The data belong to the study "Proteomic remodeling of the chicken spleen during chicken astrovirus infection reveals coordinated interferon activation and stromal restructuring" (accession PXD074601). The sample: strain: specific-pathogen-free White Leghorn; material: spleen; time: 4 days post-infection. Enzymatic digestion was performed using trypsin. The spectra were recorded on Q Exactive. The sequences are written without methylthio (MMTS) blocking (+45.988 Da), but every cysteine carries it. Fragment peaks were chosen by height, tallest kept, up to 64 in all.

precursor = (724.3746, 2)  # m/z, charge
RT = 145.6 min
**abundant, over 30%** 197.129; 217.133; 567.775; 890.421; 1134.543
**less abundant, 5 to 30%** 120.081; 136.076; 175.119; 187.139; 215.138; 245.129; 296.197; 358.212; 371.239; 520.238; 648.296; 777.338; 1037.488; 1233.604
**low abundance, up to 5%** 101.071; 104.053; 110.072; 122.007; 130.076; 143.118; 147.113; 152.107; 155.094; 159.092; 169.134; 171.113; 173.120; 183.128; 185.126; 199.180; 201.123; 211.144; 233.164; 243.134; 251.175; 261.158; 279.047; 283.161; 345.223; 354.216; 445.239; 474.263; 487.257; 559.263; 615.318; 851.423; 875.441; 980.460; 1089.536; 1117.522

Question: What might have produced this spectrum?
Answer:
- LTVPFLEQCPVR (confidence 0.99)

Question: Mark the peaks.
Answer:
101.071  imm. Q
120.081  imm. F
175.119  y1+
197.129  b2-H2O+
201.123  TV internal
215.138  b2+
217.133  PF-CO internal
233.164  FL-CO internal
243.134  LE internal
245.129  PF internal
261.158  FL internal
296.197  b3-H2O+
354.216  y3-NH3+
358.212  PFL internal
371.239  y3+
487.257  PFLE internal
520.238  y4+
559.263  y9-NH3++
567.775  y9++
648.296  y5+
777.338  y6+
890.421  y7+
1037.488  y8+
1117.522  y9-NH3+
1134.543  y9+
1233.604  y10+

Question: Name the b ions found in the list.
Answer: b2.

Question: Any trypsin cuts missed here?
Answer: Missed sites: 0.

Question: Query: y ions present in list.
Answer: y1, y3, y4, y5, y6, y7, y8, y9 and y10.

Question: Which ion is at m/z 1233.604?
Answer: m/z 1233.604, ion y10+, the last 10 residues (VPFLEQCPVR), charge 1+.